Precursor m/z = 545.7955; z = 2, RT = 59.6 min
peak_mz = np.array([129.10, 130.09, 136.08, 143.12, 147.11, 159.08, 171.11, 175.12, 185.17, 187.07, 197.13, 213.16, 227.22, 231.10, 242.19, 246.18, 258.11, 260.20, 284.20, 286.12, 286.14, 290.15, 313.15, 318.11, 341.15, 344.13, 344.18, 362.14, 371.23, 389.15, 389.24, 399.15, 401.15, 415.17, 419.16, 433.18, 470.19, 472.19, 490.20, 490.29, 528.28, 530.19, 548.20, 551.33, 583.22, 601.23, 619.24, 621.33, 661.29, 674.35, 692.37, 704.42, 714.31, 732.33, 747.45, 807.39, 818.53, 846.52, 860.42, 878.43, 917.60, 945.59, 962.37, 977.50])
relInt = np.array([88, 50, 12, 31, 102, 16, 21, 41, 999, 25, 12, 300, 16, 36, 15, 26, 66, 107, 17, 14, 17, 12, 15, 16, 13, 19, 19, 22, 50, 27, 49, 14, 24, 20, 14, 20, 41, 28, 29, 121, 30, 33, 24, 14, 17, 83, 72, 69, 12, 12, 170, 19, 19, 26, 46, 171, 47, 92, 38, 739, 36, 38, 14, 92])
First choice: LVADAMTELK [99%]
Modifications: none
Molecular formula: C47H83N11O16S
Theoretical neutral mass: 1089.5740 Da
Bonds covered: 9 of 9
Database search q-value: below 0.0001
Protein: Malate dehydrogenase (mdh2, Q7T334)
Order not fixed by the main ion series: none
Ion assignments:
185.17 → a2
878.43 → y8
213.16 → b2
807.39 → y7
692.37 → y6
490.29 → y4
260.20 → y2
147.11 → y1
977.50 → y9
129.10 → y1-H2O
621.33 → y5
258.11 → internal-ADA
371.23 → y3-H2O
130.09 → y1-NH3
389.24 → y3
860.42 → y8-H2O
231.10 → internal-TE
143.12 → internal-VA-CO
389.15 → internal-ADAM
187.07 → internal-AD
362.14 → internal-MTE
171.11 → internal-VA
433.18 → internal-AMTE
344.13 → internal-MTE-H2O
344.18 → internal-TEL
284.20 → b3
286.14 → internal-VAD
318.11 → internal-DAM
159.08 → internal-AD-CO
242.19 → y2-H2O
419.16 → internal-DAMT
674.35 → y6-H2O

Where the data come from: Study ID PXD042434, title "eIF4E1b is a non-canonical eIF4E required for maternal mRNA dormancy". The sample was taken from Danio rerio. Anti-GFP agarose immunoprecipitation from oocyte or embryo lysates, on-bead tryptic digestion; nanoLC (PepMap C18, 120 min gradient) on Orbitrap Exploris 480 or Orbitrap Eclipse with FAIMS, data-dependent acquisition. Protease used: trypsin. Ion dissociation was performed by HCD.